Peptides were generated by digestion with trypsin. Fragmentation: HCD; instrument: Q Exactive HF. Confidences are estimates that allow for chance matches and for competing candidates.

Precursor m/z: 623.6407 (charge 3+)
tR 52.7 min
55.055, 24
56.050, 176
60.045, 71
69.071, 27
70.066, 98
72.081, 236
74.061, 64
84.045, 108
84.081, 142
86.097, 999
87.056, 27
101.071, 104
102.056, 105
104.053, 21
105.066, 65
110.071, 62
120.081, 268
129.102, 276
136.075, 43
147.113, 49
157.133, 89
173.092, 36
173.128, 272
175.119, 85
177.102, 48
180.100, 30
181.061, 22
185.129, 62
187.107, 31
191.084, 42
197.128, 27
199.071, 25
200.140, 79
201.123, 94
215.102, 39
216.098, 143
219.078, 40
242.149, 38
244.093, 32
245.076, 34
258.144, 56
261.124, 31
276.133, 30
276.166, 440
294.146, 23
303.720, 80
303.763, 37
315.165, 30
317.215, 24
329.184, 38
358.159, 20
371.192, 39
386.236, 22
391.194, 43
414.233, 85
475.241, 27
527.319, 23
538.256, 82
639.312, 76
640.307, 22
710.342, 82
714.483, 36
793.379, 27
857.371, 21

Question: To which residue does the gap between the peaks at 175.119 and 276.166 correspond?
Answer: The gap equals 101.047 and corresponds to threonine (T), which has a residue mass of 101.048.

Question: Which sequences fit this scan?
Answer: AKDVIQDELM[Oxidation]ATFDTR
Assignment confidence: high
Alternative assignments: none in contention

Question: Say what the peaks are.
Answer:
| m/z | ion |
|---|---|
| 175.119 | y1 |
| 276.166 | y2 |
| 391.194 | y3 |
| 538.256 | y4 |
| 639.312 | y5 |
| 710.342 | y6 |
| 857.371 | y7 |
| 200.140 | b2 |
| 315.165 | b3 |
| 414.233 | b4 |
| 527.319 | b5 |
| 261.124 | y4-NH3++ |
| 793.379 | y7-CH4SO |
| 173.092 | internal-AT |
| 187.107 | internal-DV-CO |
| 191.084 | internal-M[Oxidation]A-CO |
| 215.102 | internal-DV |
| 216.098 | internal-QD-CO |
| 219.078 | internal-M[Oxidation]A |
| 242.149 | internal-IQ |
| 244.093 | internal-QD |
| 245.076 | internal-DE |
| 358.159 | internal-DEL |
| 72.081 | Imm-V |
| 74.061 | Imm-T |
| 84.045 | Imm-E-H2O |
| 84.081 | Imm-K-NH3 |
| 86.097 | Imm-L/I |
| 101.071 | Imm-Q |
| 102.056 | Imm-E |
| 104.053 | Imm-M |
| 120.081 | Imm-F |

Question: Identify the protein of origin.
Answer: DNA-directed RNA polymerase subunit beta' (rpoC, A0A3F3H2A3), residues 709 to 724.

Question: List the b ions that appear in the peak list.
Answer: b2, b3, b4 and b5.

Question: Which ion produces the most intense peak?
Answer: Ion: Imm-L/I. m/z: 86.097. Corresponds to the immonium ion of leucine or isoleucine.

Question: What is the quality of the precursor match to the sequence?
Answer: Calculated m/z: 623.6401; error: +0.9 ppm.